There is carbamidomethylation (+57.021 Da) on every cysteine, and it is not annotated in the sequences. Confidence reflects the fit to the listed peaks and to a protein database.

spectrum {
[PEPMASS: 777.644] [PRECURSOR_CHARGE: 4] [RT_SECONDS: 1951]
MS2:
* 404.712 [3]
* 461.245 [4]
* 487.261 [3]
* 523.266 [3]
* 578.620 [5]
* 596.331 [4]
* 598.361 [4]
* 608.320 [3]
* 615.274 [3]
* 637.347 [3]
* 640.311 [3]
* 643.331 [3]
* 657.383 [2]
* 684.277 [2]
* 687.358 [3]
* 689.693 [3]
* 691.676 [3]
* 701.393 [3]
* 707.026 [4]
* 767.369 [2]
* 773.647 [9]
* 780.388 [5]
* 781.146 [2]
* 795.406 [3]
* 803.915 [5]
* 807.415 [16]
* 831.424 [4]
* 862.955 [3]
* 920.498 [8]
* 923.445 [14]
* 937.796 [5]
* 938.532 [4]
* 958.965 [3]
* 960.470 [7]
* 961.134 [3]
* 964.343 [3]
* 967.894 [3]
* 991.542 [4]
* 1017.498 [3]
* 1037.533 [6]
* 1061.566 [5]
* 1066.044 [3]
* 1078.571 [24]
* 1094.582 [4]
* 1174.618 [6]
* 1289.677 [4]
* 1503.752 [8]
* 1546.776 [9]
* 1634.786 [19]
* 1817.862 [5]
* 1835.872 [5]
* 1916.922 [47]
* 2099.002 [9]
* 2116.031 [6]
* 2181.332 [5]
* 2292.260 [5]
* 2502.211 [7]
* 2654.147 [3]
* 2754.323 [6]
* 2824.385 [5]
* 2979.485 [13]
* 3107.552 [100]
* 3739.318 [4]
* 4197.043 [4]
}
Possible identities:
- KVADALTN[Ammonia-loss]AVAHVDDMPNALSALSDLHAHK	speculative, 35%
Neutral mass: 3106.547 Da
Ion assignments: {"y9-H2O²⁺": 487.261, "y11²⁺": 596.331, "b6": 598.361, "b13²⁺": 637.347, "y7": 807.415, "y8": 920.498, "b18²⁺": 923.445, "b19²⁺": 958.965, "y9": 991.542, "y10": 1078.571, "b12": 1174.618, "b15": 1503.752, "b16": 1634.786, "y17-NH3": 1817.862, "b19": 1916.922, "b21-H2O": 2099.002, "b28": 2824.385, "y29": 2979.485, "prec": 3107.552}

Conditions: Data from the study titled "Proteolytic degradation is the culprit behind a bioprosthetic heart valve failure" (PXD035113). The sample was obtained from Homo sapiens. Peptides were produced with trypsin as the protease. These spectra were measured on maXis.